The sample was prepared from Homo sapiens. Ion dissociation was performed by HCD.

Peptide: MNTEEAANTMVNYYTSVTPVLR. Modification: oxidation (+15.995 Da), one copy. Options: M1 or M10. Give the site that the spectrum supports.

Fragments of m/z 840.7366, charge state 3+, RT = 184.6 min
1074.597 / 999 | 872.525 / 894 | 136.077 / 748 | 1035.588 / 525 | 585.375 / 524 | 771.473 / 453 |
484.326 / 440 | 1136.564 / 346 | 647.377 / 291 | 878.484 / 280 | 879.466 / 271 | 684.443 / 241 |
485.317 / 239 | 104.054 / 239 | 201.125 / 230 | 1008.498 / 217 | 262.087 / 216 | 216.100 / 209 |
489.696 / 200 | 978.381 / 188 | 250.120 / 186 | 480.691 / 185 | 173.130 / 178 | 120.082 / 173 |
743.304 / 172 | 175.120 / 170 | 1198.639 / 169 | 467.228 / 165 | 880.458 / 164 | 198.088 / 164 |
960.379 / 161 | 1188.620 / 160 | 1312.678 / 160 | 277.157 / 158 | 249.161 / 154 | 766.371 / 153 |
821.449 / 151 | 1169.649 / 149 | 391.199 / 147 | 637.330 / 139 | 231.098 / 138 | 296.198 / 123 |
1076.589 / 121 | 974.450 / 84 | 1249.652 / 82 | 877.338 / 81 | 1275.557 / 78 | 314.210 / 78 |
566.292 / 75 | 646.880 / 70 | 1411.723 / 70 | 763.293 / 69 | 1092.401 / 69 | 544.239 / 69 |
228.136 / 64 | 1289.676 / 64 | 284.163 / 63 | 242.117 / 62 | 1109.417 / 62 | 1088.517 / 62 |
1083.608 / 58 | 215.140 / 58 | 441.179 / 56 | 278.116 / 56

Modification at M1 explains b2 at 262.087, b8 at 877.338 and b9 at 978.381; modification at M10 does not. The peptide is M[Oxidation]NTEEAANTMVNYYTSVTPVLR, with the modification on M1.

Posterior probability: 99%
Assigned peaks:
104.054  M immonium
136.077  Y immonium
173.130  int. VT-CO
175.120  y1
198.088  b2-CH4SO
201.125  int. VT
216.100  int. NT
231.098  int. TE
250.120  int. NY-CO
262.087  b2
278.116  int. NY
441.179  int. NYY
484.326  y4
585.375  y5
684.443  y6
763.293  b7
771.473  y7
872.525  y8
877.338  b8
960.379  b9-H2O
978.381  b9
1035.588  y9
1092.401  b10-NH3
1109.417  b10
1198.639  y10
1312.678  y11